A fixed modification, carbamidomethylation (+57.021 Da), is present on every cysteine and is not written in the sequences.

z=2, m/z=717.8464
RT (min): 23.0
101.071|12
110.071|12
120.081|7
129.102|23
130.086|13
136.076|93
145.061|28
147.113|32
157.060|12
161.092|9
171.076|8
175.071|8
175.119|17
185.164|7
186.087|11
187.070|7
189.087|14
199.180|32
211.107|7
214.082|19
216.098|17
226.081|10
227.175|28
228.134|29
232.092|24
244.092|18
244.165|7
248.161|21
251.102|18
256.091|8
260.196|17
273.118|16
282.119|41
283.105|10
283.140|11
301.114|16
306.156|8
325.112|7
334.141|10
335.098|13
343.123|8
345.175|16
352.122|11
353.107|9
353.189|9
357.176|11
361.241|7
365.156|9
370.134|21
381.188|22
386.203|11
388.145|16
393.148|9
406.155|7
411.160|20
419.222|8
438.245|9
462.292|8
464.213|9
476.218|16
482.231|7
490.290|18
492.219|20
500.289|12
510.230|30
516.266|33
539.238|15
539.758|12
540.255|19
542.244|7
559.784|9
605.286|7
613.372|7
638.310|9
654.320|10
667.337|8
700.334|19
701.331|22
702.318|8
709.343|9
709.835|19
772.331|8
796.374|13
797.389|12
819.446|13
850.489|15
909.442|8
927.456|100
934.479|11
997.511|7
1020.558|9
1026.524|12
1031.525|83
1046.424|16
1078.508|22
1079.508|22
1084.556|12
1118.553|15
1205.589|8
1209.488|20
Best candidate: INEPGQSAVFCGR
Estimated confidence: 0.90
Runners-up: nothing close
Molecular formula: C60H95N19O20S
Precursor error: +4.2 ppm
Protein match: E3 ubiquitin-protein ligase HERC2 (HERC2, O95714)
Location: 2750-2762
Matched peaks:
228.134  b2
1079.508  y10 isotope
1078.508  y10
175.119  y1
539.238  y4
796.374  y7
101.071  imm(Q)
539.758  y10 2+
357.176  b3
638.310  y5
709.343  y6
211.107  b2-NH3
120.081  imm(F)
482.231  y9-H2O 2+

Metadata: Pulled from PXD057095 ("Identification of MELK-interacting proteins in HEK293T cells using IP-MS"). The sample derives from Homo sapiens. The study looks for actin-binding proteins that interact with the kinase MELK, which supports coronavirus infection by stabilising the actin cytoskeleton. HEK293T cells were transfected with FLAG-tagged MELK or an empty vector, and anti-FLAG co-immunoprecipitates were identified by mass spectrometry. Recorded for this sample: strain: HEK293T; material: cell lysate; extract: anti-FLAG immunoprecipitate, 3×FLAG peptide eluate; time: 48 h after transfection. Enzymatic digestion was performed using trypsin. The instrument in this experiment was Q Exactive HF; ions were fragmented by HCD.